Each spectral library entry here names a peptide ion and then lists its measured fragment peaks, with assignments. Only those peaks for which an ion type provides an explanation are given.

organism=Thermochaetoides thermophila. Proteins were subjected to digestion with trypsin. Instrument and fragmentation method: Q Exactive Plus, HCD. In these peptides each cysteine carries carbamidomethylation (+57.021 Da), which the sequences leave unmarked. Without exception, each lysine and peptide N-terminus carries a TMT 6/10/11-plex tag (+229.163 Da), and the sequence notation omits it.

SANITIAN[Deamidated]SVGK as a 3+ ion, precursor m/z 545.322
175.071	3	internal N[Deamidated]S-CO
185.128	2	internal IA
187.071	3	internal AN[Deamidated]
187.144	4	internal IT-CO
197.128	3	internal IT-H2O
203.066	3	internal N[Deamidated]S
215.139	3	internal IT
230.170	17	cleaved tag
256.092	4	internal AN[Deamidated]S-H2O
266.686	3	y3++
274.102	4	internal AN[Deamidated]S
358.710	13	y5-H2O++
376.275	19	y1
388.238	5	b2
403.233	3	y6++
433.296	100	y2
502.280	60	b3
532.365	50	y3
587.370	12	a4
601.387	5	y4-H2O
615.365	48	b4
619.397	34	y4
688.419	6	a5
698.403	69	b5-H2O
716.413	94	b5
734.424	70	y5
787.454	9	y6-H2O
805.461	48	y6
811.487	7	b6-H2O
829.497	21	b6
900.534	11	b7
918.544	5	y7
1084.583	4	b9-H2O
Chance of being right: 0.99

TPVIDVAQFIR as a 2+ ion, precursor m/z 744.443
120.080	17	F immonium
169.133	5	internal PV-CO
175.119	21	y1
197.128	5	internal PV
200.102	3	internal AQ
230.170	48	cleaved tag
271.176	4	y2-NH3
303.222	34	a1
331.217	72	b1
418.243	5	y3-NH3
425.239	4	internal PVID
435.270	3	y3
499.343	4	a3
527.339	9	b3
634.366	6	y5
640.421	5	b4
733.435	51	y6
755.449	39	b5
848.461	12	y7
854.519	8	b6
925.556	11	b7
961.548	13	y8
1053.611	10	b8
1060.616	7	y9
1157.665	100	y10
1200.685	5	b9
Chance of being right: 0.99